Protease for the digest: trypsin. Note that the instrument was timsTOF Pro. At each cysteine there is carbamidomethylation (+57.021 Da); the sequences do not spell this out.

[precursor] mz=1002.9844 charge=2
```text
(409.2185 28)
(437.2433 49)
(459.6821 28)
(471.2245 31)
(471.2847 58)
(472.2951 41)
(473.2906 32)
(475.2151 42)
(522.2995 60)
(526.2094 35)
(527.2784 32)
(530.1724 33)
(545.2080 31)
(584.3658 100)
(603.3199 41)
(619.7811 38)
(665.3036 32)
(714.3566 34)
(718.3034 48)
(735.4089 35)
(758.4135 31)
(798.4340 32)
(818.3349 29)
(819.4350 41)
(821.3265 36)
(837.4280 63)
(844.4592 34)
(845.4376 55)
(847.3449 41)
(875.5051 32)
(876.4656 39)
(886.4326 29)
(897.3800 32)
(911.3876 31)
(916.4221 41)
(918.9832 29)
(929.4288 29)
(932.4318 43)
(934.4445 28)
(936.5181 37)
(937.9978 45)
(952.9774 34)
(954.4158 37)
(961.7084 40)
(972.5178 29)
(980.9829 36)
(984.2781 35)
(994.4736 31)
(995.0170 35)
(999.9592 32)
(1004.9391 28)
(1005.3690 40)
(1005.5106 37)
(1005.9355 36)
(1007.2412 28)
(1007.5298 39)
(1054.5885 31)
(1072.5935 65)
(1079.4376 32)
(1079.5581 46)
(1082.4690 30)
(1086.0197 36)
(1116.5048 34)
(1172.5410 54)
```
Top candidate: CGSPAAGLNVGNATNVIFSR
Match confidence: low, 60%
Assigned peaks: {"522.2995": "y4", "819.4350": "y7-NH3", "526.2094": "b6-H2O", "735.4089": "y6", "758.4135": "y15-NH3^2+", "994.4736": "p-NH3^2+", "409.2185": "y3"}